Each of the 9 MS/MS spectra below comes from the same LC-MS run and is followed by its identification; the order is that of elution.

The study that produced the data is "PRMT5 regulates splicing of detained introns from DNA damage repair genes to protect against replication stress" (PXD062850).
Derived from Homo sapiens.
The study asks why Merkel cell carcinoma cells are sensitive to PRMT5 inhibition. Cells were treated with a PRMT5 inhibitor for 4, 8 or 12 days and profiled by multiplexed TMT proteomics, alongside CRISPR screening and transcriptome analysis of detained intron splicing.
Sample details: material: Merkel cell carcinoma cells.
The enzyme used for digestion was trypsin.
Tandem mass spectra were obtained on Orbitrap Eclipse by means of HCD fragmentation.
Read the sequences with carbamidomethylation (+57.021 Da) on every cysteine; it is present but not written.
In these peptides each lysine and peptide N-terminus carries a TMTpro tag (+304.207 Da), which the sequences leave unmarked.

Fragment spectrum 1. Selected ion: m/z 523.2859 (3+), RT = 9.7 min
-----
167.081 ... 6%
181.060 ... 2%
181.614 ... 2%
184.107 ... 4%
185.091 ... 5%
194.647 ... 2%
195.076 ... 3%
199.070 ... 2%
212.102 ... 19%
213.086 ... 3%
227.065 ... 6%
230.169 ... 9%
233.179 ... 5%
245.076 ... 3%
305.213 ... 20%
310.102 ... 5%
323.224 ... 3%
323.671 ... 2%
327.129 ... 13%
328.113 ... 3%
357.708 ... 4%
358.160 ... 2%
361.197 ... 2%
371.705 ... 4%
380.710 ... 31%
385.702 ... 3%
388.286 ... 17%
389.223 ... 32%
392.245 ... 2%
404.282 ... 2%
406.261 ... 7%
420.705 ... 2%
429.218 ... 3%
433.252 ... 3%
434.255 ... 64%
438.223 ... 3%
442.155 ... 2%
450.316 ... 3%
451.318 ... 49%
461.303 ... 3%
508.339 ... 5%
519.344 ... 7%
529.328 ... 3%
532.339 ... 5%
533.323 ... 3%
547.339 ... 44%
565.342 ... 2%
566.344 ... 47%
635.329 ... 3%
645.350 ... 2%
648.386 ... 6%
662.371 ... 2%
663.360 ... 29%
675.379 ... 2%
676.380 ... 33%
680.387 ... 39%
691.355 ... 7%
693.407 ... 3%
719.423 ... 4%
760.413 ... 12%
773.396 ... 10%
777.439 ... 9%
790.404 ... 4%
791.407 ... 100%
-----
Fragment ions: 791.407 b4, 434.255 b1, 451.318 y1, 566.344 y2, 547.339 b2, 680.387 y3, 676.380 b3, 389.223 y4^2+, 380.710 y4-17^2+, 663.360 y3-17, 305.213 cleaved tag, 212.102 PN internal, 327.129 DPN internal, 760.413 y4-17, 773.396 b4-18, 777.439 y4, 406.261 a1, 519.344 a2, 227.065 ED-18 internal, 648.386 a3, 185.091 DP-28 internal, 184.107 PN-28 internal, 245.076 ED internal, 213.086 DP internal, 529.328 b2-18, 438.223 y5-17^2+, 358.160 IED internal, 442.155 DPND internal, 662.371 y3-18
Assignment: EIEDPNDK
Confidence: firm
PTMs: only the fixed ones
Precursor error: -1.8 ppm
Intensity explained: 82%
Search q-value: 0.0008

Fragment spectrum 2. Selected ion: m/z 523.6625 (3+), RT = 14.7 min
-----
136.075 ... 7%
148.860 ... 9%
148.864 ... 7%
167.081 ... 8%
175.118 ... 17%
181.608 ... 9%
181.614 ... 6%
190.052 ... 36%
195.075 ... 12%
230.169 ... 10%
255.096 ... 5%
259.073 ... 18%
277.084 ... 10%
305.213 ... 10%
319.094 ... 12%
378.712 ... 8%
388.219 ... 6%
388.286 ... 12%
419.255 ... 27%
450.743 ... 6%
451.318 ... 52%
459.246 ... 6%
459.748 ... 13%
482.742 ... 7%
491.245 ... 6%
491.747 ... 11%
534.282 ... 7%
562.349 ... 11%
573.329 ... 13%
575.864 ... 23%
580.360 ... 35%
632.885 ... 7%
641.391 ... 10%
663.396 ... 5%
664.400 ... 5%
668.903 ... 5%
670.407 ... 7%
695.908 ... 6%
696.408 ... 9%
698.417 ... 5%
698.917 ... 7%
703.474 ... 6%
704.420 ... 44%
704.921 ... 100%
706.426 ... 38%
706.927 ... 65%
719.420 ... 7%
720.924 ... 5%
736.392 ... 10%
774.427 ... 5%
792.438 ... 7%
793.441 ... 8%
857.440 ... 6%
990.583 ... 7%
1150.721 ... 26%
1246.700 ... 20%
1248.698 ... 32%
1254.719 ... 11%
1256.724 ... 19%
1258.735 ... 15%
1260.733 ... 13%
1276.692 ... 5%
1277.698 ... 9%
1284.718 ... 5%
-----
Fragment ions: 419.255 b1, 1150.721 y7, 575.864 y7^2+, 175.118 y1, 573.329 b3, 305.213 cleaved tag, 641.391 b6^2+, 736.392 b4, 136.075 imm(Y), 703.474 y3-17
Assignment: NPGYIKLR
Confidence: firm
PTMs: only the fixed ones
Precursor error: -2.5 ppm
Intensity explained: 16%
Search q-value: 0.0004

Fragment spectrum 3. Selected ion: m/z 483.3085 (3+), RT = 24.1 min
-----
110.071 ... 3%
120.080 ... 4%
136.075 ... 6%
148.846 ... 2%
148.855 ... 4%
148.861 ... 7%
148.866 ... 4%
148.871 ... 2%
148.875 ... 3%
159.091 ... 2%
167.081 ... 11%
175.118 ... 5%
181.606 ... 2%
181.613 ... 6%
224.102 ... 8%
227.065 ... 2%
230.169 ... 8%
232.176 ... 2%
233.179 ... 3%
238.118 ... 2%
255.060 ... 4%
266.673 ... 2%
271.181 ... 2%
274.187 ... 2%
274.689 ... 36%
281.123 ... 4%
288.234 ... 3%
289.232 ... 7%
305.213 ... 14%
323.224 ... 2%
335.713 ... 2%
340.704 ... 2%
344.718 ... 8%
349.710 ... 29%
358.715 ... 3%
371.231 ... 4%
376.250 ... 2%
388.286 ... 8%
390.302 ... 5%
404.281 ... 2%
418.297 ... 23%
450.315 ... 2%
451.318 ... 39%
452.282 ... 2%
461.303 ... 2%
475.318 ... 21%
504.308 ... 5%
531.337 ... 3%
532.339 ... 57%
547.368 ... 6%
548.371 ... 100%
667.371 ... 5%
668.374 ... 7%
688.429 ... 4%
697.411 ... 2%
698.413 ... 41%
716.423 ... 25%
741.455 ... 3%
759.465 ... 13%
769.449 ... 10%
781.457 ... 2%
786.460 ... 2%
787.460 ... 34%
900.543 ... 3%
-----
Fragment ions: 548.371 y2, 532.339 b3, 698.413 b5-18, 451.318 y1, 274.689 y2^2+, 787.460 b6, 716.423 b5, 418.297 b1, 475.318 b2, 305.213 cleaved tag, 759.465 a6, 769.449 b6-18, 390.302 a1, 688.429 a5, 900.543 b7
Assignment: LGGPSALPK
Confidence: firm
PTMs: only the fixed ones
Precursor error: -1.3 ppm
Intensity explained: 67%
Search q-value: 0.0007

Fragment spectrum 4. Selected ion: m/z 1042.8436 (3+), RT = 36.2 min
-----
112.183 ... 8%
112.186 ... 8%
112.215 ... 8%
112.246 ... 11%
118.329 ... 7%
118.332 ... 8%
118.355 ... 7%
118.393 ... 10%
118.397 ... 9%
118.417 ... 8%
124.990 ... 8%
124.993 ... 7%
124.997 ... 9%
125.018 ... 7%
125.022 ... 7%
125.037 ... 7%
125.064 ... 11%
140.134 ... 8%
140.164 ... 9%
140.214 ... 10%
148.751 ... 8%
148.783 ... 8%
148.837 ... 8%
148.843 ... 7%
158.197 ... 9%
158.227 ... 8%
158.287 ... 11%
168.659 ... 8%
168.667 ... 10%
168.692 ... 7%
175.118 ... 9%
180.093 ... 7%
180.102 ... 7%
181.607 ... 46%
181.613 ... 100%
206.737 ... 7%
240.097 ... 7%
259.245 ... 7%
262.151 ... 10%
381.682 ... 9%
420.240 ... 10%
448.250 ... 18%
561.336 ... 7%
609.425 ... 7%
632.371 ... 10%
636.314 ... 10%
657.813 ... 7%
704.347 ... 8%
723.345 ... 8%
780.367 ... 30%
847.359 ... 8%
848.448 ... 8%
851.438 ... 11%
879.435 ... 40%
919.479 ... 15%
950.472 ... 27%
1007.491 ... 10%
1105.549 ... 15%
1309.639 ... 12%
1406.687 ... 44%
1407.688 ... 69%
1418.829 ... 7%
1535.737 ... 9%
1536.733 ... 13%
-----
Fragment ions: 1407.688 y14 M+1, 1406.687 y14, 879.435 b6, 780.367 b5, 950.472 b7, 448.250 y4, 919.479 y9, 1105.549 y11, 1536.733 y15 M+1, 1309.639 y13, 851.438 a6, 1007.491 b8, 262.151 y2, 632.371 y6, 636.314 b3, 420.240 b1, 175.118 y1, 1535.737 y15, 723.345 b4, 848.448 y8, 561.336 y5
Assignment: DSESGVAGGQGTLQEPGFGEASEAISVSR
Confidence: firm
PTMs: only the fixed ones
Precursor error: +0.5 ppm
Intensity explained: 45%
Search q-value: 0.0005

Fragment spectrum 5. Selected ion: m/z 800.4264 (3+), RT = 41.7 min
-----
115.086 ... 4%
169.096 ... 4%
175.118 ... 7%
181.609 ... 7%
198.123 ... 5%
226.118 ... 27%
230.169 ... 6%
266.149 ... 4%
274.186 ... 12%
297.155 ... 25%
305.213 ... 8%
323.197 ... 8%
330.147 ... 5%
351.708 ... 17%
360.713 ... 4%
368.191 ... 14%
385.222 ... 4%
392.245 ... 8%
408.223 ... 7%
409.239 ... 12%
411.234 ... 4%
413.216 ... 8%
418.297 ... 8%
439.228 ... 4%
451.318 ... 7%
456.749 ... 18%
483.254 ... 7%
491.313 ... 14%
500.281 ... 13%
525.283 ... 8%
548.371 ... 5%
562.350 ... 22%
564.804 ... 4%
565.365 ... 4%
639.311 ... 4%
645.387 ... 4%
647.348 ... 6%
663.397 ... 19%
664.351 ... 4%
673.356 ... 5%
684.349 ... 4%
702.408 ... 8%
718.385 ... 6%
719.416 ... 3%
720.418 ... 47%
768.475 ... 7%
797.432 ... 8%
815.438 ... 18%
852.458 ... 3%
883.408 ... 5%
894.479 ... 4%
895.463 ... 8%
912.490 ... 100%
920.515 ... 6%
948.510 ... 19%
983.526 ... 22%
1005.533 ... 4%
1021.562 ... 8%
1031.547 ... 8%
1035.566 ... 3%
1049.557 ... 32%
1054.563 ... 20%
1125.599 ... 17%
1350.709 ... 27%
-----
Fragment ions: 912.490 y8, 720.418 b5, 1049.557 b8, 226.118 PQ internal, 1350.709 y13, 297.155 PQA internal, 562.350 b3, 983.526 y9, 1054.563 y10, 948.510 b7, 663.397 b4, 815.438 y7, 456.749 y8^2+, 1125.599 y11, 491.313 b2, 368.191 PQAA internal, 500.281 y4, 274.186 y2, 392.245 b1, 895.463 y8-17, 1021.562 a8, 1031.547 b8-18, 413.216 PPAF internal, 702.408 b5-18, 305.213 cleaved tag, 797.432 y7-18, 408.223 y7^2+, 175.118 y1, 483.254 y4-17, 718.385 y6, 920.515 a7, 647.348 y5, 198.123 PQ-28 internal, 330.147 PMT internal, 894.479 y8-18, 439.228 PQAAA internal, 385.222 y3-18, 639.311 PPAFPE internal, 169.096 AP internal, 266.149 APP internal, 645.387 b4-18
Assignment: SVATGPMTPQAAAPPAFPEVR
Confidence: firm
PTMs: only the fixed ones
Precursor error: -2.7 ppm
Intensity explained: 82%
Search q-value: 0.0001

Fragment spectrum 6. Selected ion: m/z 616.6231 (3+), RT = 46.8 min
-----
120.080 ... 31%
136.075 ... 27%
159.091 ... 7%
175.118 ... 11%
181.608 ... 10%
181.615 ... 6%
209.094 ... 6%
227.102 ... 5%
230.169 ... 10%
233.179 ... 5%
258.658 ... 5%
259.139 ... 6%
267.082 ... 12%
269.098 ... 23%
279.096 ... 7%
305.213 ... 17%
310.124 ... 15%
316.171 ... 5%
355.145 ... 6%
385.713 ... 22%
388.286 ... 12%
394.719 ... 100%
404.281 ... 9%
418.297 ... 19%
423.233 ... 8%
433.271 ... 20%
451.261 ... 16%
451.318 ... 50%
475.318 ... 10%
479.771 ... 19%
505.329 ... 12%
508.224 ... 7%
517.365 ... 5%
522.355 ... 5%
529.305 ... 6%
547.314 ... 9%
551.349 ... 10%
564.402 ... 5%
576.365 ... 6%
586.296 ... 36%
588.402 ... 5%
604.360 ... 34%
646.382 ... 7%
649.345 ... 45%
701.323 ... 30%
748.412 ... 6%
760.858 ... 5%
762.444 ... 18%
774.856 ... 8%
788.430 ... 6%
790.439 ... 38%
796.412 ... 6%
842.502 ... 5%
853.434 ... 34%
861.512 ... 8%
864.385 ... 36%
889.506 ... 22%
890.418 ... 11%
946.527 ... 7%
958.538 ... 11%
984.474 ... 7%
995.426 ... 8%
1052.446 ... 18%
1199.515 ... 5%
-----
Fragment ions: 649.345 b3, 586.296 y4, 864.385 y6, 853.434 b5, 120.080 imm(F), 701.323 y5, 136.075 imm(Y), 433.271 b1, 1052.446 y8, 305.213 cleaved tag, 175.118 y1, 423.233 y3, 995.426 y7, 984.474 b6, 259.139 y2-17, 796.412 b4, 1199.515 y9
Assignment: QTDFGMYDYFTR
Confidence: firm
PTMs: only the fixed ones
Precursor error: -2.5 ppm
Intensity explained: 35%
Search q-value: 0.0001

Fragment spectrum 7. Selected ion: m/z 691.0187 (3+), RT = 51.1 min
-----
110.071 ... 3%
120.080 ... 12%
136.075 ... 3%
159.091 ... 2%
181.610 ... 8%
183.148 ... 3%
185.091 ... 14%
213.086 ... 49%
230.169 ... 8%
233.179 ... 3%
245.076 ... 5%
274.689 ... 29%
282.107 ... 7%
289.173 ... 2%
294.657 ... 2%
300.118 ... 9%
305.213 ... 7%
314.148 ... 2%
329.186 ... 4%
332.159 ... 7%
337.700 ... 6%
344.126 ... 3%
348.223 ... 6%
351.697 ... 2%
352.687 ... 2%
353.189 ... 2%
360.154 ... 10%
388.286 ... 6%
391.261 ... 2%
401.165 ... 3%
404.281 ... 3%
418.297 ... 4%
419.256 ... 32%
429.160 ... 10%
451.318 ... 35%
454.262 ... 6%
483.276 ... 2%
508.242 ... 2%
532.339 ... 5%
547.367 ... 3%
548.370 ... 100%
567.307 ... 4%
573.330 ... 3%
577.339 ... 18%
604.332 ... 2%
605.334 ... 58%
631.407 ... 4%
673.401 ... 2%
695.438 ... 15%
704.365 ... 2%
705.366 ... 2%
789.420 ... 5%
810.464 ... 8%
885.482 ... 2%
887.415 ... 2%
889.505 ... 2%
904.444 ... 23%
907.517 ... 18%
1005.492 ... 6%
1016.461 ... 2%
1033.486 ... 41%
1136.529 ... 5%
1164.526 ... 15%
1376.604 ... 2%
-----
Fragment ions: 548.370 y2, 605.334 b2, 213.086 PD internal, 1033.486 b6, 451.318 y1, 419.256 b1, 274.689 y2^2+, 904.444 b5, 577.339 a2, 907.517 y5, 695.438 y3, 1164.526 b7, 185.091 PS internal, 120.080 imm(F), 429.160 PSDE internal, 360.154 PDF internal, 300.118 PSD internal, 810.464 y4, 305.213 cleaved tag, 282.107 PSD-18 internal, 1005.492 a6, 348.223 y3^2+, 454.262 y5^2+, 245.076 DE internal, 789.420 b4, 1136.529 a7, 344.126 MPD internal, 889.505 y5-18, 391.261 a1, 1376.604 b9, 159.091 imm(W), 1016.461 b6-17, 887.415 b5-17
Assignment: NWPSDEMPDFPK
Confidence: firm
PTMs: only the fixed ones
Precursor error: -1.7 ppm
Intensity explained: 84%
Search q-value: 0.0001

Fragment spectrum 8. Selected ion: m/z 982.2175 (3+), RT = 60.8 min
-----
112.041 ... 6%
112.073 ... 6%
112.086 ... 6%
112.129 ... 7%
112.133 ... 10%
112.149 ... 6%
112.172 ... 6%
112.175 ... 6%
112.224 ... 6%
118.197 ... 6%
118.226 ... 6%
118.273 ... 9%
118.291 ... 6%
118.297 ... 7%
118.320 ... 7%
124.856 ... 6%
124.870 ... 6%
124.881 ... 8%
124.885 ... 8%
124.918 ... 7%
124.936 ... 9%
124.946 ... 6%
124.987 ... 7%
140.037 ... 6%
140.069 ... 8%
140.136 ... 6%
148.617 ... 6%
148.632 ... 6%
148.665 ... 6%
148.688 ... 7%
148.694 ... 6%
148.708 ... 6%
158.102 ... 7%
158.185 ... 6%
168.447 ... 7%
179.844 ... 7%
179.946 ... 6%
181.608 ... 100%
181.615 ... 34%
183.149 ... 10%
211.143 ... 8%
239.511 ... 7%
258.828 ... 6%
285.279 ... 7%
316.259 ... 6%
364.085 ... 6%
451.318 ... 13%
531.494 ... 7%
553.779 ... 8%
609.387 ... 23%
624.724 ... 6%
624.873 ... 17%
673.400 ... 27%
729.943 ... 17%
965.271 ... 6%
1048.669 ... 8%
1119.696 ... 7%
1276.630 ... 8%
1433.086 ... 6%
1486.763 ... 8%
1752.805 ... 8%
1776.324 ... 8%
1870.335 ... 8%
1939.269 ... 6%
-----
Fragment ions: 673.400 b7^2+, 609.387 y3, 729.943 b8^2+, 624.873 b6^2+, 451.318 y1, 1486.763 y10, 1276.630 y8, 1048.669 b4, 1119.696 b5
Assignment: DKPVAEPIPICSFCLGTK
Confidence: good
PTMs: only the fixed ones
Precursor error: -2.6 ppm
Intensity explained: 20%
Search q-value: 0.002

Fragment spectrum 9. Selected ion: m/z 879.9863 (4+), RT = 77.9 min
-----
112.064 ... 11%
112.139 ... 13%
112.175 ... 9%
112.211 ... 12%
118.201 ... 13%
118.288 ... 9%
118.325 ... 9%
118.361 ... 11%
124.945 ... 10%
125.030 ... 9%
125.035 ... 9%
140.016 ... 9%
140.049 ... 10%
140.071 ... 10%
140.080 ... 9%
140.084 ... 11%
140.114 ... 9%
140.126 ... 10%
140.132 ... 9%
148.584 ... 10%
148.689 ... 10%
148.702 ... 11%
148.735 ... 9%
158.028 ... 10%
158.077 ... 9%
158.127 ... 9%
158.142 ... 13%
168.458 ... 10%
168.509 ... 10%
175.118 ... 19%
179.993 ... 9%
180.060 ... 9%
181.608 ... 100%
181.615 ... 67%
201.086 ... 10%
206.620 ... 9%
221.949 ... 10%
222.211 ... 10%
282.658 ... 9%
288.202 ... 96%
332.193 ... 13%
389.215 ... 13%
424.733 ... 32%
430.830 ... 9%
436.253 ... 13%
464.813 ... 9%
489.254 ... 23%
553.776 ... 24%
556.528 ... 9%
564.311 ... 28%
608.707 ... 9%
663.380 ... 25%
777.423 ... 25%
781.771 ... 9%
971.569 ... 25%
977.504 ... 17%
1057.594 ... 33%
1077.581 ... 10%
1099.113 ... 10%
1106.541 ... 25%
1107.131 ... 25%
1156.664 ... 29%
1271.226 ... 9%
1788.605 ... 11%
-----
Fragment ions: 288.202 y2, 1057.594 y17^2+, 1156.664 y19^2+, 564.311 b2, 1107.131 y18^2+, 971.569 y15^2+, 777.423 b4, 663.380 b3, 1106.541 b7, 175.118 y1, 977.504 b6, 436.253 b1
Assignment: MQVNAEEVVVGDLVEIKGGDRVPADLR
Confidence: good
PTMs: only the fixed ones
Precursor error: -3.0 ppm
Intensity explained: 33%
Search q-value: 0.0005